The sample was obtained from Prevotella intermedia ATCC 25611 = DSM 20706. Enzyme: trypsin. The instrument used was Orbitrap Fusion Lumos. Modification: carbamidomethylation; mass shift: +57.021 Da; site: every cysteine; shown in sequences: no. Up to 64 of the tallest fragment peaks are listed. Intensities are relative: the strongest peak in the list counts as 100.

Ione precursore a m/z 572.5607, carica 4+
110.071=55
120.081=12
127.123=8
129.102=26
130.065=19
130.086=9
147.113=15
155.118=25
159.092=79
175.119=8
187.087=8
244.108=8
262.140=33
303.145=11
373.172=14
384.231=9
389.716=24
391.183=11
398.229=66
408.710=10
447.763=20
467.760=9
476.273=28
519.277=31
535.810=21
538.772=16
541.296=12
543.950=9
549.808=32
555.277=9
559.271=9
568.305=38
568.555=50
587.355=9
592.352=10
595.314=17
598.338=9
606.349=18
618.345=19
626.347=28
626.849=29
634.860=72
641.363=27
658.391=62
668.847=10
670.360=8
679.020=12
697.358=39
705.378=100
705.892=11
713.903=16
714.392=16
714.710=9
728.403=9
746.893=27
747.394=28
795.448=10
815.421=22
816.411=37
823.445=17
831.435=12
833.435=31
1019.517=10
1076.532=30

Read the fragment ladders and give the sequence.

With m/z 572.5607 and charge 4+, the precursor has a neutral mass of 2286.214 Da.

y series | from C-terminus | start H2O + H+ (19.018):
y1 147.113: +128.095 = K
y2 262.140: +115.027 = D
y3 391.183: +129.043 = E
y4 519.277: +128.094 = K
y5 618.345: +99.068 = V
y6 705.378: +87.033 = S
y7 833.435: +128.057 = Q
y8 1019.517: +186.082 = W
y9 1076.532: +57.015 = G
Remaining mass between the last y ion and MH+: 1210.69 = an open gap

Series: b; read from: N-terminus; start: a proton (1.007):
b1 155.118: +154.111 = K with the terminal +26.02
b? 587.355: +432.237 = an open gap
b? 658.391: +71.036 = A
b? 795.448: +137.057 = H

Between the cleavages of b 795.448 and y 1076.532, by the precursor mass: 416.25 = an open gap

Result: [+26.0157]-K[432.237]AH[416.25]GWQSVKEDK, incomplete where a mass is shown.

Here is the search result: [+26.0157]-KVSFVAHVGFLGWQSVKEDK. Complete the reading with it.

432.237 Da is VSFV, whose residues add up to 432.237.
416.25 Da is VGFL, whose residues add up to 416.242.
The whole peptide comes to 2286.216 Da, against 2286.214 measured.

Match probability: 0.85
Fragment assignments:
* 110.07 = immonium H
* 120.08 = immonium F
* 127.12 = a1
* 129.10 = y1-H2O
* 130.09 = y1-NH3
* 147.11 = y1
* 155.12 = b1
* 159.09 = immonium W
* 187.09 = y3-H2O^2+
* 244.11 = internal GW
* 262.14 = y2
* 373.17 = y3-H2O
* 389.72 = b7-NH3^2+
* 391.18 = y3
* 398.23 = b7^2+
* 408.71 = y7-NH3^2+
* 447.76 = b8^2+
* 467.76 = b9-NH3^2+
* 476.27 = b9^2+
* 519.28 = y4
* 538.77 = y9^2+
* 541.30 = b10-NH3^2+
* 543.95 = y14^3+
* 549.81 = b10^2+
* 568.31 = precursor-NH3^4+
* 568.56 = precursor-NH3^4+ 13C
* 587.36 = b5
* 595.31 = y10^2+
* 606.35 = b11^2+
* 618.35 = y5
* 626.35 = b12-NH3^2+
* 626.85 = b12-NH3^2+ 13C
* 634.86 = b12^2+
* 641.36 = b6-NH3
* 658.39 = b6
* 668.85 = y11^2+
* 697.36 = y12^2+
* 705.38 = y6
* 746.89 = y13^2+
* 747.39 = y13^2+ 13C
* 795.45 = b7
* 815.42 = y14^2+
* 816.41 = y7-NH3
* 833.44 = y7
* 1019.52 = y8
* 1076.53 = y9